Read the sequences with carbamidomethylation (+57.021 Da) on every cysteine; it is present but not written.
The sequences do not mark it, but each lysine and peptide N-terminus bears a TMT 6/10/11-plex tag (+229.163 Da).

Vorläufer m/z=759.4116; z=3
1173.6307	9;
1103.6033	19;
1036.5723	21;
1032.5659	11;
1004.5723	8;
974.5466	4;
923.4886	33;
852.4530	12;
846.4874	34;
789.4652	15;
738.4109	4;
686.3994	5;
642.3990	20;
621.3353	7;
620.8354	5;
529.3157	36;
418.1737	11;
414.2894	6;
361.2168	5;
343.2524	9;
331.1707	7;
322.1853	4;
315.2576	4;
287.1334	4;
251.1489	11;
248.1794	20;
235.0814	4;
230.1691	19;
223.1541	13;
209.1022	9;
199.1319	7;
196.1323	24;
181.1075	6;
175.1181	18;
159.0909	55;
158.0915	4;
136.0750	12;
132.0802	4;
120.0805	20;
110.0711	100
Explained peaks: H immonium (110.0711); F immonium (120.0805); Y immonium (136.0750); y1-NH3 (158.0915); W immonium (159.0909); y1 (175.1181); int. AH-CO (181.1075); int. AH (209.1022); int. HL-CO (223.1541); tag ion (230.1691); int. HL (251.1489); int. ANT (287.1334); a1 (315.2576); int. AHL (322.1853); b1 (343.2524); y3 (361.2168); b2 (414.2894); b3 (529.3157); b9++ (620.8354); b9++ M+1 (621.3353); b4 (642.3990); y6 (738.4109); b5 (789.4652); b6 (846.4874); y7 (852.4530); y8 (923.4886); a7 (1004.5723); b7 (1032.5659); y9 (1036.5723); b8 (1103.6033); y10 (1173.6307)
Sequence: LADLFGWAHLANTYISVR [confident]
Mods: only the fixed ones | Chemical formula: C104[13C]4H163N26[15N]O27 | Calculated monoisotopic mass: 2275.2316 Da | Precursor mass error: -8.2 ppm | Intensity explained: 86% | Bonds covered: 14 of 17 | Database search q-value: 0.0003 | Protein: Gamma-adducin (Add3, Q9QYB5) | Residues: 147-164 | Taxon: Mus musculus | Observed mass: 2275.213 Da | Order not shown by the fragments: T13-I15, S16-V17

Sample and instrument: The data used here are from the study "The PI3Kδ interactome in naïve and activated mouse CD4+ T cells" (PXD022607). Sample organism: Mus musculus. Sample conditions: material: CD4+ T cell blasts; extract: streptavidin affinity purification; mixed: p110δ-AviTag vs control pull-down, unstimulated vs TCR-stimulated. The digesting enzyme was trypsin. Note that the data were acquired on Q Exactive Plus with HCD fragmentation.